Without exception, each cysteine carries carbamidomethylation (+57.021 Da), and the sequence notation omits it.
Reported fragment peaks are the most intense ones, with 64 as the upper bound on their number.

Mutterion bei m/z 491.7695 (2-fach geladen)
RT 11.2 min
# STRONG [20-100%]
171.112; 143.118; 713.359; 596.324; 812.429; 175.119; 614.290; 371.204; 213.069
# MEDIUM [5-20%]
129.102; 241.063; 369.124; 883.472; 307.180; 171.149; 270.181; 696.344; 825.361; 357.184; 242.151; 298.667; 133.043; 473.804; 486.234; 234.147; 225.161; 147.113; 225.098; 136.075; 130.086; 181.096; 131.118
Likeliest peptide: VAVVQDHSK
How sure: very high
Modifications: none | Chemical formula: C42H71N13O14 | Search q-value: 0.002 | Protein match: Snake venom metalloproteinase-disintegrin-like mocarhagin (Q10749) | Precursor neutral mass: 981.524 Da
Annotation:
y(1)-H2O 129.10
y(1)-NH3 130.09
a(2) 143.12
y(1) 147.11
b(2) 171.11
int(HS) 225.10
y(2) 234.15
b(3) 270.18
y(6)^2 357.18
y(3) 371.20
y(4) 486.23
y(5) 614.29
y(6) 713.36
y(7) 812.43
y(8) 883.47

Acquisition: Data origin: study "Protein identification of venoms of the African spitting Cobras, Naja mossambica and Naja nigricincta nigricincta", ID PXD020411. The study covers Naja mossambica and Naja nigricincta nigricincta. Proteomic identification of the crude venoms of two southern African spitting cobras, Naja mossambica and Naja nigricincta nigricincta. Venoms were analysed after silver-stained or unstained SDS-PAGE with in-gel digestion, after acetonitrile precipitation with in-solution digestion, or without digestion; unstained gel samples were re-run with precursor exclusion lists to increase identifications. Experimental condition: material: venom; extract: unstained SDS-PAGE, in-gel trypsin digestion; method: DDA re-run with precursor exclusion list. For digestion, trypsin was used.